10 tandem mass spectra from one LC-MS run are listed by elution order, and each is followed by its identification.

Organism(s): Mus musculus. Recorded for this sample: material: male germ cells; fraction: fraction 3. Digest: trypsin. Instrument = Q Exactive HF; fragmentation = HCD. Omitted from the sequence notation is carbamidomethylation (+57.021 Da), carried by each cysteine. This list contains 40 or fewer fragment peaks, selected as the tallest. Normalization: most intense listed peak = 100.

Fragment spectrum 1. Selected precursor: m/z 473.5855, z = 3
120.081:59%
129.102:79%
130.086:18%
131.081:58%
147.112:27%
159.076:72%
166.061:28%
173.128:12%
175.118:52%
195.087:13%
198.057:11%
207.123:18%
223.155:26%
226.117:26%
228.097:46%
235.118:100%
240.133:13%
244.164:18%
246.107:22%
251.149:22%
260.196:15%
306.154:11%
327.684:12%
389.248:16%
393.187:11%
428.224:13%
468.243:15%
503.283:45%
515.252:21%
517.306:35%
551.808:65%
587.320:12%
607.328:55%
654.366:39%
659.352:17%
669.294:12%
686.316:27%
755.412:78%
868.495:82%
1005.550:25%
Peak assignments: a2+ at 131.081, b2+ at 159.076, y1+ at 175.118, int. PH-CO at 207.123, int. HL-CO at 223.155, b3-H2O+ at 228.097, int. PH at 235.118, b3+ at 246.107, int. HL at 251.149, int. APH at 306.154, y5++ at 327.684, y3+ at 389.248, int. SAPH at 393.187, y8++ at 503.283, y4+ at 517.306, y9++ at 551.808, y10++ at 587.320, y5+ at 654.366, y12++ at 659.352, y6+ at 755.412, y7+ at 868.495, y8+ at 1005.550
Candidate peptides:
1. TGSAPHLTHQTLR [0.99]
Error: -5.6 ppm
Matched intensity: 65%

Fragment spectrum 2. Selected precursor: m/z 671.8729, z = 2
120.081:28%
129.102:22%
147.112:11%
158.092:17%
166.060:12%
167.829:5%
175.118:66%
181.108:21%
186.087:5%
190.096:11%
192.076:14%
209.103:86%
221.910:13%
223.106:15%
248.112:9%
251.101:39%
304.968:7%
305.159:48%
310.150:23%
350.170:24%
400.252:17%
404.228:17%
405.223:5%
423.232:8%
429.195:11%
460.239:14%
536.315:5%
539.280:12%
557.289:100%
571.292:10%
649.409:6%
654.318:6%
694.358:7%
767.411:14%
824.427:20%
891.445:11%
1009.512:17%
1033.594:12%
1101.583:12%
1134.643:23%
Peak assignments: y1-H2O+ at 129.102, y1+ at 147.112, a2+ at 181.108, b2+ at 209.103, b3+ at 310.150, y7++ at 404.228, b4-H2O+ at 405.223, b4+ at 423.232, y4+ at 460.239, b5+ at 536.315, y5-H2O+ at 539.280, y5+ at 557.289, b6+ at 649.409, y6+ at 694.358, y9+ at 1033.594, y10+ at 1134.643
Candidate peptides:
1. AHTLILHPPSEK [0.99]
Error: -6.9 ppm
Matched intensity: 46%

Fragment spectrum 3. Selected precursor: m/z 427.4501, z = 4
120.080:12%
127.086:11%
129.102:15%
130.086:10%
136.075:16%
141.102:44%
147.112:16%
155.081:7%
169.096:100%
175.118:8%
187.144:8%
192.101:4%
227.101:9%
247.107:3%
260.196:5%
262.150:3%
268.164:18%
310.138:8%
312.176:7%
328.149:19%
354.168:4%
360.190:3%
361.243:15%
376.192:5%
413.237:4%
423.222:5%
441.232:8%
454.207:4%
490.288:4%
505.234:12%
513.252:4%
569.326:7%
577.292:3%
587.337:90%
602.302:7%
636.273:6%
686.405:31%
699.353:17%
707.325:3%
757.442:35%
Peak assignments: imm F at 120.080, imm Y at 136.075, y1+ at 175.118, b2-H2O+ at 247.107, y2+ at 262.150, y6++ at 354.168, b3-H2O+ at 360.190, y8++ at 454.207, y4+ at 513.252, y6+ at 707.325
Candidate peptides:
1. YTLFSTSAEGHNHSR [0.90]
Error: -5.6 ppm
Matched intensity: 10%

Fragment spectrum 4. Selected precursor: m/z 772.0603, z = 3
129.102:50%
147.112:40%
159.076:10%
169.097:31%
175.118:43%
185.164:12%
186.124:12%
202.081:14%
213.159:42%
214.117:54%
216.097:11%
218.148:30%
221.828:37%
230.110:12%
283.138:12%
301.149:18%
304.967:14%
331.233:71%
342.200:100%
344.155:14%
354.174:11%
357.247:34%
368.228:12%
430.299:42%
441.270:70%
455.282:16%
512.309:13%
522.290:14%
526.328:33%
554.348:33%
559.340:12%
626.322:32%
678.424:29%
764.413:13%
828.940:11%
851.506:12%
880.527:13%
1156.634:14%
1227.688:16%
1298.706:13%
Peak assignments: y1-H2O+ at 129.102, y1+ at 147.112, a2+ at 186.124, b2+ at 214.117, int. SAA at 230.110, b3-H2O+ at 283.138, b3+ at 301.149, int. NSAA at 344.155, b4-H2O+ at 354.174, y3+ at 357.247, y14++ at 764.413, y15++ at 828.940, y7+ at 851.506, y10+ at 1156.634, y11+ at 1227.688, y12+ at 1298.706
Candidate peptides:
1. VNSAANTETQAASAFHTQKPLK [0.90]
Error: -5.3 ppm
Matched intensity: 31%

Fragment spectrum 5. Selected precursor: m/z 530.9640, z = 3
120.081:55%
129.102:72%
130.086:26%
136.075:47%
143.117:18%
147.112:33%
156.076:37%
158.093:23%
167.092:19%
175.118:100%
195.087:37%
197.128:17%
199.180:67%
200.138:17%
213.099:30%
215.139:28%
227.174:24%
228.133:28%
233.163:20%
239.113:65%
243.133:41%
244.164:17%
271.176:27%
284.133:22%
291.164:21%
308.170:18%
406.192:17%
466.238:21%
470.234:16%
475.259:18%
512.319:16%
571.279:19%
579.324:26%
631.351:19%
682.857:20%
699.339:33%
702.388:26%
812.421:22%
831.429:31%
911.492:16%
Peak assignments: imm Y at 136.075, y1-NH3+ at 158.093, y1+ at 175.118, a2+ at 199.180, b2+ at 227.174, int. AGV at 228.133, y4+ at 475.259, y6+ at 631.351, y12++ at 682.857, y7+ at 702.388, y8+ at 831.429
Candidate peptides:
1. LIELYKEAGVGKDR [0.90]
Error: -4.7 ppm
Matched intensity: 33%
Probably co-isolated: AVHNSVTAQLTSVAGH, charge 3, m/z 531.28; its peaks: y1+ at 156.076, y2+ at 213.099, y3+ at 284.133, b3+ at 308.170, y5+ at 470.234, y6+ at 571.279, y8+ at 812.421

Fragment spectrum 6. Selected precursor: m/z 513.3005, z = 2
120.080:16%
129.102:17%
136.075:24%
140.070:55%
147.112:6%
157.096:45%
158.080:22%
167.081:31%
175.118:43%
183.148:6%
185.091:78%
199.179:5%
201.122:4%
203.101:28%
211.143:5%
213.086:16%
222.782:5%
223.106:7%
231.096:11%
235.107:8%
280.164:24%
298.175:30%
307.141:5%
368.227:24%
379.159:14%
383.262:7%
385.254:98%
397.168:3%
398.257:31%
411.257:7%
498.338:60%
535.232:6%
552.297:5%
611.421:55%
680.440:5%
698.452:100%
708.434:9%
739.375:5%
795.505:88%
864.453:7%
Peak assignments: int. PS-CO at 157.096, int. PS-H2O at 167.081, y1+ at 175.118, int. LP-CO at 183.148, int. PS at 185.091, int. SL at 201.122, a2+ at 203.101, int. LP at 211.143, b2-H2O+ at 213.086, b2+ at 231.096, int. PSL-H2O at 280.164, int. PSL at 298.175, y3-NH3+ at 368.227, y3+ at 385.254, b4-H2O+ at 397.168, y7++ at 398.257, int. PSLL at 411.257, y4+ at 498.338, y5+ at 611.421, y6-H2O+ at 680.440, y6+ at 698.452, y7+ at 795.505
Candidate peptides:
1. ETPSLLPLR [0.99]
Error: -5.1 ppm
Matched intensity: 78%

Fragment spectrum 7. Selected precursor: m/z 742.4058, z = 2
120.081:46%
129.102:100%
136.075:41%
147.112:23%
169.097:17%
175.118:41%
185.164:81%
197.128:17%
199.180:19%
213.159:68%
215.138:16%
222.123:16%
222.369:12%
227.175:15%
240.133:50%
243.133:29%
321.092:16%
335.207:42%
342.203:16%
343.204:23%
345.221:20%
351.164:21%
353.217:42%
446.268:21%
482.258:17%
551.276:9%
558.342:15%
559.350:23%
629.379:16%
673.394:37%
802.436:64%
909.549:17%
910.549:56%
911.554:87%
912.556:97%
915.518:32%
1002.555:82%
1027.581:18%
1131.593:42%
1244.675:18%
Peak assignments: y1+ at 175.118, b2-H2O+ at 222.123, b2+ at 240.133, b3-H2O+ at 335.207, y3+ at 345.221, b3+ at 353.217, y4+ at 446.268, b4+ at 482.258, b5-H2O+ at 551.276, y5+ at 559.350, y6+ at 673.394, y7+ at 802.436, y8+ at 915.518, y9+ at 1002.555, y10+ at 1131.593, y11+ at 1244.675
Candidate peptides:
1. (pyro)-QKLESIENLTGLR [0.99]
Error: -4.8 ppm
Matched intensity: 39%

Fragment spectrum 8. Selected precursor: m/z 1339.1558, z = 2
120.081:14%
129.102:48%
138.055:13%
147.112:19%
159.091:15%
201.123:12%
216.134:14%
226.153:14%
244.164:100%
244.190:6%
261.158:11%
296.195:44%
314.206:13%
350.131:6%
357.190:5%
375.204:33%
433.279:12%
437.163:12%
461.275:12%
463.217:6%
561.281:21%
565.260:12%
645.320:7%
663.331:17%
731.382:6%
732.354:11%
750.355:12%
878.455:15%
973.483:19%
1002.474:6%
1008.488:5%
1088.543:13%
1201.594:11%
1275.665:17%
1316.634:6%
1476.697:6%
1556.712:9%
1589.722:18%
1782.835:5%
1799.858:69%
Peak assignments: imm F at 120.081, y1-H2O+ at 129.102, y1+ at 147.112, imm W at 159.091, b2+ at 201.123, int. SK at 216.134, y2-H2O+ at 226.153, y2+ at 244.164, int. LF at 261.158, b3-H2O+ at 296.195, b3+ at 314.206, int. FSD at 350.131, int. GLW at 357.190, y3+ at 375.204, a4+ at 433.279, int. FSDS at 437.163, b4+ at 461.275, int. LFSD at 463.217, y4+ at 561.281, b6-H2O+ at 645.320, b6+ at 663.331, y6+ at 731.382, b7-H2O+ at 732.354, b7+ at 750.355, b8+ at 878.455, y8+ at 973.483, b19++ at 1002.474, y10+ at 1201.594, y11+ at 1316.634, b14+ at 1476.697, y14+ at 1589.722, y16-NH3+ at 1782.835, y16+ at 1799.858
Candidate peptides:
1. VTLFSDSKPLGSEDIDNQGLWMPK [0.99]
Error: -5.0 ppm
Matched intensity: 89%

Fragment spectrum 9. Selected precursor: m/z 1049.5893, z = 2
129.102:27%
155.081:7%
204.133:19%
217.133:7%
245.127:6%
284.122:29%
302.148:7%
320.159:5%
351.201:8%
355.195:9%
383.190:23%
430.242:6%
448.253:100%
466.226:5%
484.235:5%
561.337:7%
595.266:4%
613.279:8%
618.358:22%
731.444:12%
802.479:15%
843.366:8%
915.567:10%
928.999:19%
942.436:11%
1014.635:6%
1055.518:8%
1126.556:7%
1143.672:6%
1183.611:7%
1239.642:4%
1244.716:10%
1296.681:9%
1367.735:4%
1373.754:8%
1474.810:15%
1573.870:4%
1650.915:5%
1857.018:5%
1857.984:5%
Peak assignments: y1-H2O+ at 129.102, int. PG at 155.081, y2+ at 204.133, int. PF-CO at 217.133, int. PF at 245.127, int. PGE at 284.122, int. PFG at 302.148, y3+ at 351.201, int. PGEV at 383.190, y4-H2O+ at 430.242, y4+ at 448.253, int. PGEVT at 484.235, y5+ at 561.337, int. PGEVTE at 613.279, y6+ at 618.358, y7+ at 731.444, y8+ at 802.479, y9+ at 915.567, y18++ at 928.999, y10+ at 1014.635, y11+ at 1143.672, b11+ at 1183.611, y12+ at 1244.716, b13+ at 1367.735, y13+ at 1373.754, y14+ at 1474.810, y15+ at 1573.870, b16+ at 1650.915
Candidate peptides:
1. KLPGEVTETEVIALGLPFGK [0.99]
Error: -3.9 ppm
Matched intensity: 83%

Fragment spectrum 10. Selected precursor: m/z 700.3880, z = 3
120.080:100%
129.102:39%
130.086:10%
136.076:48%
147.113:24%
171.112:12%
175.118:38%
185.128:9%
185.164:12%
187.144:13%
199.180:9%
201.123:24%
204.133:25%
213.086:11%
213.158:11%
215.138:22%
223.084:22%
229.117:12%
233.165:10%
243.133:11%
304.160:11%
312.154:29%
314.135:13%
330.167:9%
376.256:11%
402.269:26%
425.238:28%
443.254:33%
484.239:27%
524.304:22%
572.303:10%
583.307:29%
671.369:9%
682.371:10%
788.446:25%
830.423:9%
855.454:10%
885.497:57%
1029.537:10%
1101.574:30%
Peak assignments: imm F at 120.080, y1-H2O+ at 129.102, y1-NH3+ at 130.086, y1+ at 147.113, int. AV at 171.112, int. VL-CO at 185.164, int. TI-CO at 187.144, int. ID-CO at 201.123, y2+ at 204.133, int. PD at 213.086, int. VL at 213.158, int. TI at 215.138, int. ID at 229.117, b3+ at 312.154, int. PTD at 314.135, int. TID at 330.167, y4+ at 402.269, int. PDVL at 425.238, y9++ at 443.254, int. PTDAV at 484.239, b5+ at 524.304, int. PDVLF at 572.303, int. PTDAVV at 583.307, b6+ at 671.369, y8+ at 788.446, b8-H2O+ at 855.454, y9+ at 885.497, b10+ at 1101.574
Candidate peptides:
1. VPDVLFTTIDLPTDAVVVGK [0.90]
Error: -6.7 ppm
Matched intensity: 77%